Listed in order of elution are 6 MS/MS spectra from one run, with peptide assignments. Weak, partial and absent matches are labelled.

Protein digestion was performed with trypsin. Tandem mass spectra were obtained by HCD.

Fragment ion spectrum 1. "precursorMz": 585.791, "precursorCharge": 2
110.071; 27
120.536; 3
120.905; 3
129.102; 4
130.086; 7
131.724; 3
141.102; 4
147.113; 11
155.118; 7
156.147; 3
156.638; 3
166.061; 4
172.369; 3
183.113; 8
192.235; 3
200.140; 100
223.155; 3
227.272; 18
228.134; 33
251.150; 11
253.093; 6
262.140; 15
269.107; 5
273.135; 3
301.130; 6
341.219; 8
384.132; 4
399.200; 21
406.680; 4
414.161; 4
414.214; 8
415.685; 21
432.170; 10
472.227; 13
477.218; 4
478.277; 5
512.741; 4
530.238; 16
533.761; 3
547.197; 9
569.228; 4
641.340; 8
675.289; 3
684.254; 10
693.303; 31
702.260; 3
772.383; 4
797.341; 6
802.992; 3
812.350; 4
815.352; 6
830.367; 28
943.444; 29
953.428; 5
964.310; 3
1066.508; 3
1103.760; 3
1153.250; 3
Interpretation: NIIHYMHDK (prob. 0.75); or NLIHYMHDK (prob. 0.20)
I/L variants: identical fragment masses.
Fragment matches under the best match:
110.071; 27 = imm H
120.536; 3 = none
120.905; 3 = none
129.102; 4 = y1-H2O
130.086; 7 = y1-NH3
131.724; 3 = none
141.102; 4 = none
147.113; 11 = y1
155.118; 7 = none
156.147; 3 = none
156.638; 3 = none
166.061; 4 = none
172.369; 3 = none
183.113; 8 = none
192.235; 3 = none
200.140; 100 = a2
223.155; 3 = int(IH-CO)
227.272; 18 = none
228.134; 33 = b2
251.150; 11 = int(IH)
253.093; 6 = int(HD)
262.140; 15 = y2
269.107; 5 = int(MH)
273.135; 3 = int(HY-CO)
301.130; 6 = int(HY)
341.219; 8 = b3
384.132; 4 = int(MHD)
399.200; 21 = y3
406.680; 4 = y6-H2O^2+
414.161; 4 = none
414.214; 8 = int(IHY)
415.685; 21 = y6^2+
432.170; 10 = int(HYM)
472.227; 13 = y7^2+
477.218; 4 = none
478.277; 5 = b4
512.741; 4 = b8^2+
530.238; 16 = y4
533.761; 3 = none
547.197; 9 = int(YMHD)
569.228; 4 = int(HYMH)
641.340; 8 = b5
675.289; 3 = y5-H2O
684.254; 10 = none
693.303; 31 = y5
702.260; 3 = none
772.383; 4 = b6
797.341; 6 = none
802.992; 3 = none
812.350; 4 = y6-H2O
815.352; 6 = none
830.367; 28 = y6
943.444; 29 = y7
953.428; 5 = none
964.310; 3 = none
1066.508; 3 = none
1103.760; 3 = none
1153.250; 3 = none

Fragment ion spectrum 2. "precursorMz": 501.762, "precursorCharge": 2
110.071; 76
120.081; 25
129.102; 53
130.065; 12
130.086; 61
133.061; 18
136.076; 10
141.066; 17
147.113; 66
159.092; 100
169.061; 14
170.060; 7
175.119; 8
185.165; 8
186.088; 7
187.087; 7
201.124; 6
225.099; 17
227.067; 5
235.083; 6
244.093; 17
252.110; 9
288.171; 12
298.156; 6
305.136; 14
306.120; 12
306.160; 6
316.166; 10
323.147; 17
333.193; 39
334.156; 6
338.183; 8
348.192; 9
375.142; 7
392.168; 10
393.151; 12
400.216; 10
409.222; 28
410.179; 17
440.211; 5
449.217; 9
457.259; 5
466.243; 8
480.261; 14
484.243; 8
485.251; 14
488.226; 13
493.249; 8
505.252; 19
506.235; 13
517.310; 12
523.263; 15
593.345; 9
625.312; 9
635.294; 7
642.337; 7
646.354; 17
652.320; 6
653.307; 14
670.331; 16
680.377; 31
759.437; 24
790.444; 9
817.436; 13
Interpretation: ANHSLFWK (prob. 0.99)
Fragment matches:
110.071; 76 = imm H
120.081; 25 = imm F
129.102; 53 = y1-H2O
130.065; 12 = none
130.086; 61 = y1-NH3
133.061; 18 = none
136.076; 10 = none
141.066; 17 = none
147.113; 66 = y1
159.092; 100 = imm W
169.061; 14 = b2-NH3
170.060; 7 = none
175.119; 8 = none
185.165; 8 = none
186.088; 7 = b2
187.087; 7 = none
201.124; 6 = int(SL)
225.099; 17 = int(HS)
227.067; 5 = none
235.083; 6 = none
244.093; 17 = none
252.110; 9 = int(NH)
288.171; 12 = none
298.156; 6 = none
305.136; 14 = b3-H2O
306.120; 12 = b3-NH3
306.160; 6 = int(FW-CO)
316.166; 10 = y2-NH3
323.147; 17 = b3
333.193; 39 = y2
334.156; 6 = int(FW)
338.183; 8 = int(HSL)
348.192; 9 = int(SLF)
375.142; 7 = none
392.168; 10 = b4-H2O
393.151; 12 = b4-NH3
400.216; 10 = y6-H2O^2+
409.222; 28 = y6^2+
410.179; 17 = b4
440.211; 5 = none
449.217; 9 = none
457.259; 5 = none
466.243; 8 = y7^2+
480.261; 14 = y3
484.243; 8 = none
485.251; 14 = int(HSLF)
488.226; 13 = none
493.249; 8 = p-NH3^2+
505.252; 19 = b5-H2O
506.235; 13 = b5-NH3
517.310; 12 = none
523.263; 15 = b5
593.345; 9 = y4
625.312; 9 = none
635.294; 7 = none
642.337; 7 = a6
646.354; 17 = none
652.320; 6 = b6-H2O
653.307; 14 = b6-NH3
670.331; 16 = b6
680.377; 31 = y5
759.437; 24 = none
790.444; 9 = none
817.436; 13 = y6

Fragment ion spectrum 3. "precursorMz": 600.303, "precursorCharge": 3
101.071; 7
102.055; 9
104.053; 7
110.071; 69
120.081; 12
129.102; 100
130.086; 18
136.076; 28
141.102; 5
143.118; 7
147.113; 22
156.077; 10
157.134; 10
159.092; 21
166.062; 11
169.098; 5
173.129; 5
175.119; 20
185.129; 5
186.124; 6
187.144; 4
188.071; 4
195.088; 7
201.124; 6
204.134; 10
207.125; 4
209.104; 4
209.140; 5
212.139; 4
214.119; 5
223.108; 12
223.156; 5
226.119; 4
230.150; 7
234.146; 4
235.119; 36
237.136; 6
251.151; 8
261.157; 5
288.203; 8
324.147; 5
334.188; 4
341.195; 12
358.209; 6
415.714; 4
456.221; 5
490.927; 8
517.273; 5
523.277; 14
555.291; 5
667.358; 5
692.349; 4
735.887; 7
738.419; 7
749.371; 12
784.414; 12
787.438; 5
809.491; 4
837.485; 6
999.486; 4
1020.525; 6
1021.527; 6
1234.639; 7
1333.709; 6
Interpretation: SYWHLLGEGTHTVNGK (prob. 0.60)
Fragment matches:
101.071; 7 = none
102.055; 9 = imm E
104.053; 7 = none
110.071; 69 = imm H
120.081; 12 = none
129.102; 100 = y1-H2O
130.086; 18 = y1-NH3
136.076; 28 = imm Y
141.102; 5 = none
143.118; 7 = none
147.113; 22 = y1
156.077; 10 = none
157.134; 10 = none
159.092; 21 = imm W
166.062; 11 = none
169.098; 5 = none
173.129; 5 = none
175.119; 20 = none
185.129; 5 = none
186.124; 6 = y2-H2O
187.144; 4 = none
188.071; 4 = none
195.088; 7 = none
201.124; 6 = none
204.134; 10 = y2
207.125; 4 = none
209.104; 4 = none
209.140; 5 = none
212.139; 4 = none
214.119; 5 = none
223.108; 12 = a2
223.156; 5 = none
226.119; 4 = none
230.150; 7 = none
234.146; 4 = none
235.119; 36 = none
237.136; 6 = none
251.151; 8 = none
261.157; 5 = none
288.203; 8 = none
324.147; 5 = none
334.188; 4 = none
341.195; 12 = none
358.209; 6 = none
415.714; 4 = none
456.221; 5 = none
490.927; 8 = none
517.273; 5 = none
523.277; 14 = none
555.291; 5 = none
667.358; 5 = none
692.349; 4 = none
735.887; 7 = none
738.419; 7 = none
749.371; 12 = none
784.414; 12 = none
787.438; 5 = none
809.491; 4 = none
837.485; 6 = none
999.486; 4 = y10
1020.525; 6 = none
1021.527; 6 = none
1234.639; 7 = none
1333.709; 6 = none

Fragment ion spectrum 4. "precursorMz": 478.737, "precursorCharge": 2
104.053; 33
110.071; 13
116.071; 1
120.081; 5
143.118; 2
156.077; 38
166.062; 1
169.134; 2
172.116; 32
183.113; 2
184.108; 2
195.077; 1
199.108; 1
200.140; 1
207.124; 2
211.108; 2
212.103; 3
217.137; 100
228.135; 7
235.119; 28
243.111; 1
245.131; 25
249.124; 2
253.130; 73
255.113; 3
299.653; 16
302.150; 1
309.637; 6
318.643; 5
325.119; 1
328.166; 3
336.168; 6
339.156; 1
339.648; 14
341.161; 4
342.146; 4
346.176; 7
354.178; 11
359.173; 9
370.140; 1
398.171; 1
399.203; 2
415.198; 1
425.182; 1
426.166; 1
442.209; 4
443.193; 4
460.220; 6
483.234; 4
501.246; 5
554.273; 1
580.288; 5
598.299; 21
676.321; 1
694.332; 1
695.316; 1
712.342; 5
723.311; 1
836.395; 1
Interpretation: MLNPFTPH (prob. 0.99)
Fragment matches:
104.053; 33 = imm M
110.071; 13 = imm H
116.071; 1 = none
120.081; 5 = imm F
143.118; 2 = none
156.077; 38 = y1
166.062; 1 = none
169.134; 2 = none
172.116; 32 = none
183.113; 2 = none
184.108; 2 = int(NP-CO)
195.077; 1 = none
199.108; 1 = int(TP)
200.140; 1 = int(LN-CO)
207.124; 2 = none
211.108; 2 = none
212.103; 3 = int(NP)
217.137; 100 = a2
228.135; 7 = int(LN)
235.119; 28 = y2-H2O
243.111; 1 = none
245.131; 25 = b2
249.124; 2 = int(FT)
253.130; 73 = y2
255.113; 3 = none
299.653; 16 = y5^2+
302.150; 1 = none
309.637; 6 = none
318.643; 5 = none
325.119; 1 = none
328.166; 3 = int(PFT-H2O)
336.168; 6 = y3-H2O
339.156; 1 = none
339.648; 14 = none
341.161; 4 = b3-H2O
342.146; 4 = b3-NH3
346.176; 7 = int(PFT)
354.178; 11 = y3
359.173; 9 = b3
370.140; 1 = none
398.171; 1 = none
399.203; 2 = none
415.198; 1 = none
425.182; 1 = none
426.166; 1 = none
442.209; 4 = none
443.193; 4 = none
460.220; 6 = int(NPFT)
483.234; 4 = y4-H2O
501.246; 5 = y4
554.273; 1 = none
580.288; 5 = y5-H2O
598.299; 21 = y5
676.321; 1 = none
694.332; 1 = y6-H2O
695.316; 1 = y6-NH3
712.342; 5 = y6
723.311; 1 = none
836.395; 1 = none

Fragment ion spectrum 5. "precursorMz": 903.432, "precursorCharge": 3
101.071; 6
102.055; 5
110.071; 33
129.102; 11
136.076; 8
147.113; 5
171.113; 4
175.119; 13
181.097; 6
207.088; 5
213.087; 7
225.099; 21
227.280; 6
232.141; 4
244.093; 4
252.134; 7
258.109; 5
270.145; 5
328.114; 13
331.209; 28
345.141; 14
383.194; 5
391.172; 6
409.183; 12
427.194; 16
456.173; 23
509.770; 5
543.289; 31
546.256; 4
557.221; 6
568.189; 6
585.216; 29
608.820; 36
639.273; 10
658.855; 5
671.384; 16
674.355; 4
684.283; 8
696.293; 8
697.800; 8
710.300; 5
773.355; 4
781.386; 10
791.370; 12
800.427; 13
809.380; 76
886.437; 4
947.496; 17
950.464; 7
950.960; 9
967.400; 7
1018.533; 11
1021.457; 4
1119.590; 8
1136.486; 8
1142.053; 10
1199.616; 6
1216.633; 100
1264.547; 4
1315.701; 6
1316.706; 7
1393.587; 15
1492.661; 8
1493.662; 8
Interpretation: HSTTPN[Deamidated]GIPDDQEVPTAFEKPDVGR (prob. 0.95)
Fragment matches:
101.071; 6 = imm Q
102.055; 5 = imm E
110.071; 33 = imm H
129.102; 11 = none
136.076; 8 = none
147.113; 5 = none
171.113; 4 = int(GI)
175.119; 13 = y1
181.097; 6 = none
207.088; 5 = b2-H2O
213.087; 7 = int(PN[Deamidated])
225.099; 21 = b2
227.280; 6 = none
232.141; 4 = y2
244.093; 4 = int(DQ)
252.134; 7 = int(PTA-H2O)
258.109; 5 = int(QE)
270.145; 5 = int(PTA)
328.114; 13 = int(PDD)
331.209; 28 = y3
345.141; 14 = none
383.194; 5 = int(PN[Deamidated]GI)
391.172; 6 = none
409.183; 12 = b4-H2O
427.194; 16 = b4
456.173; 23 = int(PDDQ)
509.770; 5 = y9^2+
543.289; 31 = y5
546.256; 4 = int(PTAFE)
557.221; 6 = none
568.189; 6 = none
585.216; 29 = int(PDDQE)
608.820; 36 = y11^2+
639.273; 10 = b6
658.855; 5 = none
671.384; 16 = y6
674.355; 4 = int(PTAFEK)
684.283; 8 = int(PDDQEV)
696.293; 8 = b7
697.800; 8 = none
710.300; 5 = none
773.355; 4 = none
781.386; 10 = a8
791.370; 12 = b8-H2O
800.427; 13 = y7
809.380; 76 = b8
886.437; 4 = none
947.496; 17 = y8
950.464; 7 = y17^2+
950.960; 9 = y17^2+ M+1
967.400; 7 = none
1018.533; 11 = y9
1021.457; 4 = b10
1119.590; 8 = y10
1136.486; 8 = b11
1142.053; 10 = none
1199.616; 6 = y11-NH3
1216.633; 100 = y11
1264.547; 4 = b12
1315.701; 6 = y12
1316.706; 7 = y12 M+1
1393.587; 15 = b13
1492.661; 8 = b14
1493.662; 8 = b14 M+1

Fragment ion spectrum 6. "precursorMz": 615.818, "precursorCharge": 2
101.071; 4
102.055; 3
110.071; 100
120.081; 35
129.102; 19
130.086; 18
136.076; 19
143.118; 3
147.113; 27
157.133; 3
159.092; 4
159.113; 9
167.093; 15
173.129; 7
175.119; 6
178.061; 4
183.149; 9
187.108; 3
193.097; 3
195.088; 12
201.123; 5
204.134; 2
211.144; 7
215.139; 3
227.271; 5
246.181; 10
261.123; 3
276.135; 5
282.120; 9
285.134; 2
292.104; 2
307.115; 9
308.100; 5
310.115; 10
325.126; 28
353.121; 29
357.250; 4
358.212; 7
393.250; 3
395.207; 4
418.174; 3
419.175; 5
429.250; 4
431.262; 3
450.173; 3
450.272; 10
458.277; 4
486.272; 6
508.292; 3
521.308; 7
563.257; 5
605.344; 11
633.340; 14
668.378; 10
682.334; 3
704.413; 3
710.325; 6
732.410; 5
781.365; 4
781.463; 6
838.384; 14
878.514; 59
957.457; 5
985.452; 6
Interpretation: [Carbamyl]-DGHPLFAGFVK (prob. 0.80)
Fragment matches:
101.071; 4 = none
102.055; 3 = none
110.071; 100 = imm H
120.081; 35 = imm F
129.102; 19 = y1-H2O
130.086; 18 = y1-NH3
136.076; 19 = none
143.118; 3 = none
147.113; 27 = y1
157.133; 3 = none
159.092; 4 = none
159.113; 9 = none
167.093; 15 = int(GH-CO)
173.129; 7 = none
175.119; 6 = none
178.061; 4 = none
183.149; 9 = int(PL-CO)
187.108; 3 = none
193.097; 3 = none
195.088; 12 = int(GH)
201.123; 5 = none
204.134; 2 = none
211.144; 7 = int(PL)
215.139; 3 = none
227.271; 5 = none
246.181; 10 = y2
261.123; 3 = none
276.135; 5 = int(FAG)
282.120; 9 = none
285.134; 2 = none
292.104; 2 = none
307.115; 9 = none
308.100; 5 = none
310.115; 10 = none
325.126; 28 = a3
353.121; 29 = b3
357.250; 4 = none
358.212; 7 = int(PLF)
393.250; 3 = y3
395.207; 4 = none
418.174; 3 = none
419.175; 5 = none
429.250; 4 = int(PLFA)
431.262; 3 = none
450.173; 3 = b4
450.272; 10 = y4
458.277; 4 = none
486.272; 6 = int(PLFAG)
508.292; 3 = y9^2+
521.308; 7 = y5
563.257; 5 = b5
605.344; 11 = none
633.340; 14 = int(PLFAGF)
668.378; 10 = y6
682.334; 3 = a6
704.413; 3 = none
710.325; 6 = b6
732.410; 5 = none
781.365; 4 = b7
781.463; 6 = y7
838.384; 14 = b8
878.514; 59 = y8
957.457; 5 = a9
985.452; 6 = b9